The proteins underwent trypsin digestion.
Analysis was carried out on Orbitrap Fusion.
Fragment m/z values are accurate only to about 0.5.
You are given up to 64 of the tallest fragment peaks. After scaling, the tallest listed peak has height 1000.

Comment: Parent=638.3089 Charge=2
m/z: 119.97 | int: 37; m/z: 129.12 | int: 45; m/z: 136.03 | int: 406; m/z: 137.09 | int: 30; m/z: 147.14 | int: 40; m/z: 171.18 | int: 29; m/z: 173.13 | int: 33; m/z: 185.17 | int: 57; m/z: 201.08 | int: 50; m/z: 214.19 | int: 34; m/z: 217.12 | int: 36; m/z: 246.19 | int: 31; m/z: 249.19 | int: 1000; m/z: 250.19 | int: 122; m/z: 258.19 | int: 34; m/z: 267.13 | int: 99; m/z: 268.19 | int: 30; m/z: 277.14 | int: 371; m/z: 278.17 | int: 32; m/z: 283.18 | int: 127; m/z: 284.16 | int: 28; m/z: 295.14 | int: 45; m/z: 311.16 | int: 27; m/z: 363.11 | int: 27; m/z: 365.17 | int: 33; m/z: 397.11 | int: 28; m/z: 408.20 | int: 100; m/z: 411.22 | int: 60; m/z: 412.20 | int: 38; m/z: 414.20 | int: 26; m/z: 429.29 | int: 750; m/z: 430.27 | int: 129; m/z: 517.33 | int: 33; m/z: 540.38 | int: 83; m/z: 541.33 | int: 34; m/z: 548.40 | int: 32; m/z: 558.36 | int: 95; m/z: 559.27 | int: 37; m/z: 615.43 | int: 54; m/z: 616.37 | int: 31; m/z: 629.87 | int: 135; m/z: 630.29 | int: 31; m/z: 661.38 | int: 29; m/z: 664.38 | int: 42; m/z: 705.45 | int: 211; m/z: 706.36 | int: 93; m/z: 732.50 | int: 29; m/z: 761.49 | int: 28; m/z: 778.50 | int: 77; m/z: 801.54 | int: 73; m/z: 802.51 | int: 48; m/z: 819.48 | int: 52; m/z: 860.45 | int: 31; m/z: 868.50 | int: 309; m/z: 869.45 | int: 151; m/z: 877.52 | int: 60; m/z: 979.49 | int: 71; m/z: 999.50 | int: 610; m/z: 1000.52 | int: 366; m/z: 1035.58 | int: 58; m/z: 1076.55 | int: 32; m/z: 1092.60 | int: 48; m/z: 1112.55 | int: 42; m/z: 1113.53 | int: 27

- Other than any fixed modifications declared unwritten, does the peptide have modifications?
  No, none.

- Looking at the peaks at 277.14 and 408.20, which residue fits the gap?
  For a gap of 131.06, the match is methionine (M), with residue mass 131.04.

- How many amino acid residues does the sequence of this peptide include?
  Its length is 10 residues.

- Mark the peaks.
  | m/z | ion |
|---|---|
| 147.14 | y1 +K |
| 429.29 | y4 +PGQ |
| 558.36 | y5 +E |
| 705.45 | y6 +F |
| 868.50 | y7 +Y |
| 999.50 | y8 +M |
| 277.14 | b2 +YI |
| 408.20 | b3 +M |
| 129.12 | y1-18 |
| 258.19 | y2-17 |
| 411.22 | y4-18 |
| 540.38 | y5-18 |
| 249.19 | a2 |
| 430.27 | y4 iso1 |
| 559.27 | y5 iso1 |
| 706.36 | y6 iso1 |
| 869.45 | y7 iso1 |
| 1000.52 | y8 iso1 |

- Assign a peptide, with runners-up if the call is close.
  - YIMYFEPGQK (0.99)